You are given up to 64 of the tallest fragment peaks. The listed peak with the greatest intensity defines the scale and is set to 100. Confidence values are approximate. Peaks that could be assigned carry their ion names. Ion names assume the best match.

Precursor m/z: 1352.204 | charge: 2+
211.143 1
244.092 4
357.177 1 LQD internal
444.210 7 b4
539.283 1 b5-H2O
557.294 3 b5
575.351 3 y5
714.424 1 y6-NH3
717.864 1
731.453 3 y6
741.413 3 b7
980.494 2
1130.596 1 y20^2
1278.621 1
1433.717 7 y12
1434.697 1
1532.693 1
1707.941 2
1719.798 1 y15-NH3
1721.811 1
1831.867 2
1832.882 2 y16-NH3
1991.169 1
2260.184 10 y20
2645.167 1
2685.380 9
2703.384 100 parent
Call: SLQDIIAILGMDELSEEDRLTVSR (very likely)
PTMs: none
Bonds covered: 6 of 23
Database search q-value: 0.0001
Source protein: ATP synthase subunit beta (A0A3Q0KEM2)
Location: 422-445
Precursor neutral mass: 2702.393 Da

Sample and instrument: The sample comes from Schistosoma mansoni. The sample: material: male head; time: adult, 45 days after mouse infection; sex: male. Cleaved with trypsin.